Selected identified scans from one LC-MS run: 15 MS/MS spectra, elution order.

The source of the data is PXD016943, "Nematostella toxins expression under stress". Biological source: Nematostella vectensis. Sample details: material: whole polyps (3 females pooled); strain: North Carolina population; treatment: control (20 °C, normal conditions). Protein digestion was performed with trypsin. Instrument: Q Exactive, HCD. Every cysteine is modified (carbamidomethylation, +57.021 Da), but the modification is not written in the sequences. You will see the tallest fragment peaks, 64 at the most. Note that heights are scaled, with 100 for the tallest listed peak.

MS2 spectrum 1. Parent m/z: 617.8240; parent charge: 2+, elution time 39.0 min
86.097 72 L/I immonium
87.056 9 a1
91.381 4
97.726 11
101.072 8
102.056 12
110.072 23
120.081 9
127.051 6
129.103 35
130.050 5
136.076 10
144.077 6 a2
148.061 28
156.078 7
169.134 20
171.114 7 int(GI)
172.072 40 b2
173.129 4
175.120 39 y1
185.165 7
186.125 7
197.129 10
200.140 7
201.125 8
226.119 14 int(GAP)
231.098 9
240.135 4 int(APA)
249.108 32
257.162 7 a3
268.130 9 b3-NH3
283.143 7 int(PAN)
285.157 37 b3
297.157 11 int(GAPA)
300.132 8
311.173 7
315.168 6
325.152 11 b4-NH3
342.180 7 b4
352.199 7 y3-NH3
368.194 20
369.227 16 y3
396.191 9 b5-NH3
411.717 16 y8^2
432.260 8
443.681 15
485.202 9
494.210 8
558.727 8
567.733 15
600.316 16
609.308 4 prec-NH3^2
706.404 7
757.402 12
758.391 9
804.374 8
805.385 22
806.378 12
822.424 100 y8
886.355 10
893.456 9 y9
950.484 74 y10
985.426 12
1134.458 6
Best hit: NGIGAPANGNPPR (0.99)
Precursor mass error: +9.7 ppm | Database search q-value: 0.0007

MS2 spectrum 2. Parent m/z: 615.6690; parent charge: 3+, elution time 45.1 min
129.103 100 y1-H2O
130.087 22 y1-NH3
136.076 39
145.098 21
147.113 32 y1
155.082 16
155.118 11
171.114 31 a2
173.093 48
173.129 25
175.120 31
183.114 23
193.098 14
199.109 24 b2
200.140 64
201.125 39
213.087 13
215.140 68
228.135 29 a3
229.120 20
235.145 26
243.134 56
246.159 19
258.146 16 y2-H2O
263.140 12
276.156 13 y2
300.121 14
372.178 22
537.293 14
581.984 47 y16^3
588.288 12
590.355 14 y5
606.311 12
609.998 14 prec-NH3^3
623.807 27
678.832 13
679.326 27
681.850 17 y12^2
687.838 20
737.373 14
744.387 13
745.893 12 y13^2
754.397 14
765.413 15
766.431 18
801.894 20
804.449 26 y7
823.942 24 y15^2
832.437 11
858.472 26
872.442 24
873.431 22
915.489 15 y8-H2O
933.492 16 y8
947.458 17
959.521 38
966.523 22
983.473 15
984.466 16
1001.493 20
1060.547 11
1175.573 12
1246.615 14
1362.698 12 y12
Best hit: TPGVKPGQFEDVSKVEK (0.99)
Precursor mass error: +9.3 ppm | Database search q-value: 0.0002

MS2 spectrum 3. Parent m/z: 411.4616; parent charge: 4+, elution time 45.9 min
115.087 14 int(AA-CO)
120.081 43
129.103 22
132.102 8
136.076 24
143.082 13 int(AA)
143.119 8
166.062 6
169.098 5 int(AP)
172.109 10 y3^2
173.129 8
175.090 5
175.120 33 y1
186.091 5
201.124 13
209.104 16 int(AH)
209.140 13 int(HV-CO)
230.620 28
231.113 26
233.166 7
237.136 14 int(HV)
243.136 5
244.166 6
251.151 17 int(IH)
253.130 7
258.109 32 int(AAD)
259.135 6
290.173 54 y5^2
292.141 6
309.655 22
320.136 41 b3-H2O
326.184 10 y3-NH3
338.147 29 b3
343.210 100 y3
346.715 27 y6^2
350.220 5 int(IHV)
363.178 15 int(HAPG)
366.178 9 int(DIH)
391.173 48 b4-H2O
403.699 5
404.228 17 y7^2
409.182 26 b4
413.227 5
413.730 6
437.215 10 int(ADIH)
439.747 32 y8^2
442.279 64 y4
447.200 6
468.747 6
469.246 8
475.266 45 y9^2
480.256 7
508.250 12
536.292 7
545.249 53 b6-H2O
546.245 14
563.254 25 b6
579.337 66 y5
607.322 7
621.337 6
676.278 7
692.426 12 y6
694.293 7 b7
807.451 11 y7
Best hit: EAHAPGMAADIHVPAR (0.99)
Precursor mass error: +7.7 ppm | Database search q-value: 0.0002

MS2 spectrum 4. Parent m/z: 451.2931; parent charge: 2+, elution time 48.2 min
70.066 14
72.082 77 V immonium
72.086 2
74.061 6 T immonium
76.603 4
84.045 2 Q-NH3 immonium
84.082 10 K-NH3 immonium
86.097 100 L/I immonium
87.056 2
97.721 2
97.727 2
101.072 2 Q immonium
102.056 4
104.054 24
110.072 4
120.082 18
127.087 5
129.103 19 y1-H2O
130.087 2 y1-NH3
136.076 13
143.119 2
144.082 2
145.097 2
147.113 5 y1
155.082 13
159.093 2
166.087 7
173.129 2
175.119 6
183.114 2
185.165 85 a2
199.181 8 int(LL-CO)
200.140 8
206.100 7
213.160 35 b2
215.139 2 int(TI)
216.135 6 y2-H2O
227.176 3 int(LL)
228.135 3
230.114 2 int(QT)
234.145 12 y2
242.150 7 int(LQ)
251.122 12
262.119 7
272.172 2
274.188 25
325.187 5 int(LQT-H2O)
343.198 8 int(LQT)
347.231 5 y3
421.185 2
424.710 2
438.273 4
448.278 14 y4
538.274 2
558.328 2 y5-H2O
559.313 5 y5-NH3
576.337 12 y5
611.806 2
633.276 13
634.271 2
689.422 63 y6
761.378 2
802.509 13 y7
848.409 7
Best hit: VLLQTISK (0.99)
Precursor mass error: +8.0 ppm | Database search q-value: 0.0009

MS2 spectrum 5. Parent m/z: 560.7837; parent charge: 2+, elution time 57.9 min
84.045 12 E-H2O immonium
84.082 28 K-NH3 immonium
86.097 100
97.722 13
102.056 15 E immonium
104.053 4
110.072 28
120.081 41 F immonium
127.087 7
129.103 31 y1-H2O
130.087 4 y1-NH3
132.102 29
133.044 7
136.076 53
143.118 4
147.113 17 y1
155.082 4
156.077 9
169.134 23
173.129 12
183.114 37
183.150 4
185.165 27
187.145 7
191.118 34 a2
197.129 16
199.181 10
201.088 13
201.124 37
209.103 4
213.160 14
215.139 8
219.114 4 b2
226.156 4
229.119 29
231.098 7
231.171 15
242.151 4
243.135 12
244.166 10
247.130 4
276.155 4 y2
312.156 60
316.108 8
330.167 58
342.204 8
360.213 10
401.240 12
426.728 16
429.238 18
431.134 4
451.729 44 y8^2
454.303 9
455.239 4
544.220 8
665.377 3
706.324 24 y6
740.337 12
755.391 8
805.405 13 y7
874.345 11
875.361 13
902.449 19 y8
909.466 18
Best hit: AFPVDESVEK (0.98)
Precursor mass error: +7.2 ppm | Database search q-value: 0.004

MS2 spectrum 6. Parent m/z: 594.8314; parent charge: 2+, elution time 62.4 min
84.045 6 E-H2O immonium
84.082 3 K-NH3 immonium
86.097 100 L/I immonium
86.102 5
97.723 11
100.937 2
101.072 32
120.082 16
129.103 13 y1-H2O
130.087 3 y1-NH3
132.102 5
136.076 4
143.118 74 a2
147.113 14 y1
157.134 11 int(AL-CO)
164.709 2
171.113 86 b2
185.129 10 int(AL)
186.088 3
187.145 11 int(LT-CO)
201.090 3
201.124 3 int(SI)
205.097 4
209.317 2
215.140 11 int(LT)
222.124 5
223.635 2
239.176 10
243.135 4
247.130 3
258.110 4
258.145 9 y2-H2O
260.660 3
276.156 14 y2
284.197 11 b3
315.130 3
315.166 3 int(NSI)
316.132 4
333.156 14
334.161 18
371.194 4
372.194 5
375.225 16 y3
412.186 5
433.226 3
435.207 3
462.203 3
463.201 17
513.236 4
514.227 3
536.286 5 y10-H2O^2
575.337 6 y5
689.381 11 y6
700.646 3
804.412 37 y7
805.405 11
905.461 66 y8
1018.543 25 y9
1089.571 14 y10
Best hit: VALTDNSIVEK (0.99)
Precursor mass error: +7.1 ppm | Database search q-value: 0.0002

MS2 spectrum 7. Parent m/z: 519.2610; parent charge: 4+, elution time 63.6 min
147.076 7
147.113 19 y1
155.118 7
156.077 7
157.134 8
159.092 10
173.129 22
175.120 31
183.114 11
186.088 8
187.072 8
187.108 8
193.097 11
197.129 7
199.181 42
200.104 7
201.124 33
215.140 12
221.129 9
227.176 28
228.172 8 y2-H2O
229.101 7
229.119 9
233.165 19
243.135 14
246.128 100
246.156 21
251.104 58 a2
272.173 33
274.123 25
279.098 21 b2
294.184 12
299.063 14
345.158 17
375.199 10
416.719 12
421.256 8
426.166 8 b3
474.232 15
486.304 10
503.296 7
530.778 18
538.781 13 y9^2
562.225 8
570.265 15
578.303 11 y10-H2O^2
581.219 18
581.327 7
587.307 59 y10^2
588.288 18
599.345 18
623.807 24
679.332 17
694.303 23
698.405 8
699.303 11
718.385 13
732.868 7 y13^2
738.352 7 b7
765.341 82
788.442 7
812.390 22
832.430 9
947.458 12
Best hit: DYFLAAGYPPDHDKHTVK (0.90)
Precursor mass error: +9.3 ppm | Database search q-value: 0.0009

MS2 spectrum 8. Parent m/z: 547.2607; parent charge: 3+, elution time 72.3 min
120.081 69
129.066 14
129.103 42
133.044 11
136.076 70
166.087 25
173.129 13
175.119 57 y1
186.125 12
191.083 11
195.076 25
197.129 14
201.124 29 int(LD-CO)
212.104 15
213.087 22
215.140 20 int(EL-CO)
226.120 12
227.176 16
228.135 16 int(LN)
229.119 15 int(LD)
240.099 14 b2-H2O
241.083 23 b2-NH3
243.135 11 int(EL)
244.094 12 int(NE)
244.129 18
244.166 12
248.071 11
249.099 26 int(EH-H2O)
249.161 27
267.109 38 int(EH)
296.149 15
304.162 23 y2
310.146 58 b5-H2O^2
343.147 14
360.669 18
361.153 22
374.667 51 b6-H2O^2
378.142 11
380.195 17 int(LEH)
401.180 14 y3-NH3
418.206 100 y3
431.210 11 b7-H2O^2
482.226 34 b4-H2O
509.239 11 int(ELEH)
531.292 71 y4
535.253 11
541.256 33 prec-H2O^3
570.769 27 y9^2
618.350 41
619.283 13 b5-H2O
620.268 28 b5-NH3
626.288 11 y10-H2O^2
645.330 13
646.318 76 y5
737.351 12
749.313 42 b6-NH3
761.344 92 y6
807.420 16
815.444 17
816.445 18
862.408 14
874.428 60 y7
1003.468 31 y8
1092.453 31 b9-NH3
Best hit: QELEHELDDLNER (0.99)
Precursor mass error: +7.1 ppm | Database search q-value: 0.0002

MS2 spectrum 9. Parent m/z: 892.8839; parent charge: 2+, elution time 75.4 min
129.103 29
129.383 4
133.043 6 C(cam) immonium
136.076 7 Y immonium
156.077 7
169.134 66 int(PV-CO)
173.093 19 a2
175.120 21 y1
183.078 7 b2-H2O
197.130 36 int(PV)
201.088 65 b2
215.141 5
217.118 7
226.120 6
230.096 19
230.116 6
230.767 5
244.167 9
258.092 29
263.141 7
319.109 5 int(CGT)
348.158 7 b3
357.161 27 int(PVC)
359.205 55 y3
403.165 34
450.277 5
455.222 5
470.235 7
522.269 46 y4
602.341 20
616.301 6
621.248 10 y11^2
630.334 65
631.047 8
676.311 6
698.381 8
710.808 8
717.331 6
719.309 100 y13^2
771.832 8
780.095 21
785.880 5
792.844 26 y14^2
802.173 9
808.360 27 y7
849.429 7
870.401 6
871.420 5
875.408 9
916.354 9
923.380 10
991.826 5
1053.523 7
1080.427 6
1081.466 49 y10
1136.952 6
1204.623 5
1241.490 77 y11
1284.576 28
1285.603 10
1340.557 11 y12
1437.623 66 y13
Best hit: EAFPVCGTDGNDYPSR (0.99)
Precursor mass error: +3.4 ppm | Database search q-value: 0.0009

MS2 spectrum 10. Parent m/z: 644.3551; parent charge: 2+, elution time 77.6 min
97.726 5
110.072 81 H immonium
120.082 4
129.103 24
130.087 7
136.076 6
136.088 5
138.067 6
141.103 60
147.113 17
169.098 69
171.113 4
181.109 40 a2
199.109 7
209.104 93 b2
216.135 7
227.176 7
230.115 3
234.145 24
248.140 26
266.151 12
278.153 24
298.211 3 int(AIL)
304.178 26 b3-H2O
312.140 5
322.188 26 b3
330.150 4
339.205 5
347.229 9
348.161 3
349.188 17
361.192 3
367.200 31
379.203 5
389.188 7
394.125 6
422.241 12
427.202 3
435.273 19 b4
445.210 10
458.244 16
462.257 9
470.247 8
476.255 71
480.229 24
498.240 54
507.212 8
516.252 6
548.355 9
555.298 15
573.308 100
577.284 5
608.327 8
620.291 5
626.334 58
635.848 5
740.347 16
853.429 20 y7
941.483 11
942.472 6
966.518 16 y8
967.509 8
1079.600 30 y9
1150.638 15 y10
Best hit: HAILQAVHENR (0.90)
Precursor mass error: +8.8 ppm | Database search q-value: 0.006

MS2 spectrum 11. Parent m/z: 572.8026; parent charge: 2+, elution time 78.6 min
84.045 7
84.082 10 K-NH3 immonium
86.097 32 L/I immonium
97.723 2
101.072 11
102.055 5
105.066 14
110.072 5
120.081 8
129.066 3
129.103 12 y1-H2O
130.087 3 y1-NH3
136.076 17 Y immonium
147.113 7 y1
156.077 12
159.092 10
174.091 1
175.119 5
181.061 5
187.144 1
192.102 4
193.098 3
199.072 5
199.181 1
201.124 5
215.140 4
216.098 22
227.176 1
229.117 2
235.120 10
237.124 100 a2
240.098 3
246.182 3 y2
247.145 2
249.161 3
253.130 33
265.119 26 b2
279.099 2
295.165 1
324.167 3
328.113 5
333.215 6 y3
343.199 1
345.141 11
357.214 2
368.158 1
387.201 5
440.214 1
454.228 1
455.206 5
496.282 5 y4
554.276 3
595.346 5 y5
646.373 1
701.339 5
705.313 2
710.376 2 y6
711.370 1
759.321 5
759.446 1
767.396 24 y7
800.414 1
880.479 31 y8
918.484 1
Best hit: TYLGDVYSVK (0.99)
Precursor mass error: +8.3 ppm | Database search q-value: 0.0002

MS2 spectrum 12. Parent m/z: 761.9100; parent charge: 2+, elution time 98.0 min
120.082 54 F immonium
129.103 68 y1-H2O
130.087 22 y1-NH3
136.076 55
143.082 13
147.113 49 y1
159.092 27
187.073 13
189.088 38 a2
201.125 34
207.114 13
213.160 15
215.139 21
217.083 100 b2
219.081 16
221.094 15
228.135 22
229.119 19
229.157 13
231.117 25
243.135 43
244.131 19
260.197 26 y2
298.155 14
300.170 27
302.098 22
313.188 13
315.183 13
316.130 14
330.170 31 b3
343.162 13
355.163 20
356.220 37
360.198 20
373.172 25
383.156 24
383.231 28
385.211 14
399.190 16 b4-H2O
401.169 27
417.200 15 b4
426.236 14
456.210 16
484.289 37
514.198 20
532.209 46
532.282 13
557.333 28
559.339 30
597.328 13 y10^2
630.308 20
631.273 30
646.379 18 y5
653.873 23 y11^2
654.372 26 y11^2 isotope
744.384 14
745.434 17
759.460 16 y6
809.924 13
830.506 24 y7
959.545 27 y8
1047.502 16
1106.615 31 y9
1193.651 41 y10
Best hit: SELSFEALKEELK (0.99)
Precursor mass error: +8.4 ppm | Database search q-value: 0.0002

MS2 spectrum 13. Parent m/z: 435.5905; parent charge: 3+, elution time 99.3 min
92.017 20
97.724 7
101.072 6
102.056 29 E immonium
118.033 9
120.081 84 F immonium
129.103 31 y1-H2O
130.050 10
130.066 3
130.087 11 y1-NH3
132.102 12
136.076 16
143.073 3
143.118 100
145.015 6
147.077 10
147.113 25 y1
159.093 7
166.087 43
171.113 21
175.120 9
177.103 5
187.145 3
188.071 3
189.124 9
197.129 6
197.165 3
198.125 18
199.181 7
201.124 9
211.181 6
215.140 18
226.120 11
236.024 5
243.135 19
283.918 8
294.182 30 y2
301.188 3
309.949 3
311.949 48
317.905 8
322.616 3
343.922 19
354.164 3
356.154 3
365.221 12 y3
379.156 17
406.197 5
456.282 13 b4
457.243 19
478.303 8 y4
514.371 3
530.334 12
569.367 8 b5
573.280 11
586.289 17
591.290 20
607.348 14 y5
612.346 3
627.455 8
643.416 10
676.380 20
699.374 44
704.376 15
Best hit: KVLDLEELAFK (0.99)
Precursor mass error: +8.4 ppm | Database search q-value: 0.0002

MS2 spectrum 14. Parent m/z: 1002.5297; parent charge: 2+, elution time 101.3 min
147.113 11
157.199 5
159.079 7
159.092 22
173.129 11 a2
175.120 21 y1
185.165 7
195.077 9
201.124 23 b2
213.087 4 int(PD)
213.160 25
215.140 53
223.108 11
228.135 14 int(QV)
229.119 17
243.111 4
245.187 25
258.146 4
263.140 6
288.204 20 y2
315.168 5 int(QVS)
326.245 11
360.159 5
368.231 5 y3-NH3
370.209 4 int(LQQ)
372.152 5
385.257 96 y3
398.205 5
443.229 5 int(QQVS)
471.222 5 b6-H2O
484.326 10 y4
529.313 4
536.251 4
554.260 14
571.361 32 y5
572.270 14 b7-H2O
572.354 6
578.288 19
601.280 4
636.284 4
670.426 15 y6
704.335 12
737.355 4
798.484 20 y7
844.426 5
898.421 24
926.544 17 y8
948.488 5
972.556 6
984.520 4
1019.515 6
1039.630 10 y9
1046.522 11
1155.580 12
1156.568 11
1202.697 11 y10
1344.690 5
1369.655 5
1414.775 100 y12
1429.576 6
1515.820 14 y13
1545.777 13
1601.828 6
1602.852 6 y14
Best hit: LSSGGSTPDYLQQVSVPIR (0.99)
Precursor mass error: +6.2 ppm | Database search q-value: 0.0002

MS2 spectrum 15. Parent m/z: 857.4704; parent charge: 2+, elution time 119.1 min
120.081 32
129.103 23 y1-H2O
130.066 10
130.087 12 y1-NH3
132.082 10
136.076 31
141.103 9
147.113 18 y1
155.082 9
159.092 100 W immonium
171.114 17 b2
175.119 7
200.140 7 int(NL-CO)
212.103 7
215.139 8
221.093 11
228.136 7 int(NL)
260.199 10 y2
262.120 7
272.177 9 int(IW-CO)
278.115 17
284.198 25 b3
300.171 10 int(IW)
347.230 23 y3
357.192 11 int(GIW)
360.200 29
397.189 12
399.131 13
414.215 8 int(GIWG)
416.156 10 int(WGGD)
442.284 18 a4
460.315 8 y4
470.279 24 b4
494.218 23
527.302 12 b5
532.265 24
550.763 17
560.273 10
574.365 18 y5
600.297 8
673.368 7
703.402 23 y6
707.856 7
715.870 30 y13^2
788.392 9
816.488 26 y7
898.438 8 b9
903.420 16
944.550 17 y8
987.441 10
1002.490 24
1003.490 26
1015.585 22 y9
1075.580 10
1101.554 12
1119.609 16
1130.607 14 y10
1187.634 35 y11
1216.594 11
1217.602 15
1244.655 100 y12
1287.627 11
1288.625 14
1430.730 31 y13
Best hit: LGIWGGDAQLENLSLK (0.99)
Precursor mass error: +9.6 ppm | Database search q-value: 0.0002